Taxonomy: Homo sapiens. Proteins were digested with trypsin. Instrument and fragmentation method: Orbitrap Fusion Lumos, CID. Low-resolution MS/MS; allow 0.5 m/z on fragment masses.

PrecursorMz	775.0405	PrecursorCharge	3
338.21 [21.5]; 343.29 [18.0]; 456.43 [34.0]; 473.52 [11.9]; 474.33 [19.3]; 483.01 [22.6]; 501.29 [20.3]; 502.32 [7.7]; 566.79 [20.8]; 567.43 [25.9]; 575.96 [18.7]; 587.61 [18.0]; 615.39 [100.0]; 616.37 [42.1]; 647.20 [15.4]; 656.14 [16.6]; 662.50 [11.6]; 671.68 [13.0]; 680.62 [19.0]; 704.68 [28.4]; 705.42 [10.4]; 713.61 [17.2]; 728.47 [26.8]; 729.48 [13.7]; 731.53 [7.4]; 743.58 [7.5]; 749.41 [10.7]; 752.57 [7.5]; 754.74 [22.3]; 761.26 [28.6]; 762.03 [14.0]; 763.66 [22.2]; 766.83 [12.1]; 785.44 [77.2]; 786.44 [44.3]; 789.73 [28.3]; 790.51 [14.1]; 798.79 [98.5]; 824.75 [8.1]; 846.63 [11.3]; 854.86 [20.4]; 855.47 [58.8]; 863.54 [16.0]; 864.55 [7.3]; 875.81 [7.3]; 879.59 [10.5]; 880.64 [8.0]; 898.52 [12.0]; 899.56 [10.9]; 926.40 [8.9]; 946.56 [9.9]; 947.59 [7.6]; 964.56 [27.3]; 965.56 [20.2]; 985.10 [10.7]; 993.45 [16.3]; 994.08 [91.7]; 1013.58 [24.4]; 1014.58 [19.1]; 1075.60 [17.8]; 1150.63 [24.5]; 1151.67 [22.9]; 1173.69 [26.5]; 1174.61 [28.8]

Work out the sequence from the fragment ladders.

The precursor at m/z 775.0405, charge 3+, has a neutral mass of 2322.100 Da.

For the y series, read from the C-terminus and start from water plus a proton (19.018):
y2 338.21: +319.19 = possibly R + Y (order not shown)
y3 501.29: +163.08 = Y
y4 615.39: +114.10 = N
y5 728.47: +113.08 = L/I
y6 785.44: +56.97 = G
y7 898.52: +113.08 = L/I
y8 1013.58: +115.06 = D
y9 1173.69: +160.11 = C(+57.02)
What is left from the last y ion to MH+: 1149.42 = a gap that this step does not resolve

b series | from N-terminus | start H+ (1.007):
b1 343.29: +342.28 = L/I with the terminal +229.16
b2 474.33: +131.04 = M
b4 662.50: +188.17 = possibly G + M, or S + T (order not shown)
b5 749.41: +86.91 = S
b6 863.54: +114.13 = N
b7 964.56: +101.02 = T
b8 1150.63: +186.07 = W

The steps fix [+229.1629]-LM[gap 188.17]SNTWC[+57.0215]DLGLNY[gap 319.19], where a mass stands for residues that they leave open. Read L as L or I.

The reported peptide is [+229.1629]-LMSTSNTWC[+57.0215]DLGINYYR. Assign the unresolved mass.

The gap of 188.17 is ST, calculated 188.080.
The gap of 319.19 is YR, calculated 319.164.
The whole peptide comes to 2322.098 Da, against 2322.100 measured.

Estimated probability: 99%
Ions assigned: 338.21 is y2; 343.29 is b1; 456.43 is b2-H2O; 474.33 is b2; 501.29 is y3; 502.32 is y3 iso1; 575.96 is b8²⁺; 587.61 is y9²⁺; 615.39 is y4; 616.37 is y4 iso1; 656.14 is b9²⁺; 662.50 is b4; 680.62 is y10²⁺; 713.61 is b10²⁺; 728.47 is y5; 729.48 is y5 iso1; 749.41 is b5; 785.44 is y6; 786.44 is y6 iso1; 798.79 is b12²⁺; 863.54 is b6; 864.55 is b6 iso1; 898.52 is y7; 946.56 is b7-H2O; 964.56 is b7; 965.56 is b7 iso1; 993.45 is b15²⁺; 1013.58 is y8; 1014.58 is y8 iso1; 1150.63 is b8; 1173.69 is y9